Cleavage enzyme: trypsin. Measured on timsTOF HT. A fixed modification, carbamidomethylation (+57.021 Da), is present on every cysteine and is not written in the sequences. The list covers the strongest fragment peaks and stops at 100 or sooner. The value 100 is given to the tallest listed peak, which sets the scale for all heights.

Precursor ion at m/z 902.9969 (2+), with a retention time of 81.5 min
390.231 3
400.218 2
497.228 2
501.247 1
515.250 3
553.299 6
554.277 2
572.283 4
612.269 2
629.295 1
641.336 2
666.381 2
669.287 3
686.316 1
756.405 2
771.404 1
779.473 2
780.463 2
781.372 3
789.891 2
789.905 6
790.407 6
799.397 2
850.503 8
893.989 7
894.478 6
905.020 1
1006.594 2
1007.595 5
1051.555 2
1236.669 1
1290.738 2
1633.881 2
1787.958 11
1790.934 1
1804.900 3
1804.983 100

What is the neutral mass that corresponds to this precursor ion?
Neutral mass = 2 × (m/z − 1.00728) = 1803.979 Da.

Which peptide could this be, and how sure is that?
LGGTADNGLGVALLYSGVK
Probability: 0.99

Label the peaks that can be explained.
y4 = 390.23, y5 = 553.30, y6 = 666.38, y7 = 779.47, y8 = 850.50, y10 = 1006.59, y13 = 1290.74, b5 = 400.22, b6 = 515.25, b7 = 629.30, b8 = 686.32, b9 = 799.40, b6-H2O = 497.23, b7-NH3 = 612.27, b8-NH3 = 669.29, b9-H2O = 781.37, a9 = 771.40, parent-H2O²⁺ = 893.99, parent-NH3²⁺ = 894.48, parent = 1804.98

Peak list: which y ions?
y4, y5, y6, y7, y8, y10 and y13.

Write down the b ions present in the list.
b5, b6, b7, b8 and b9.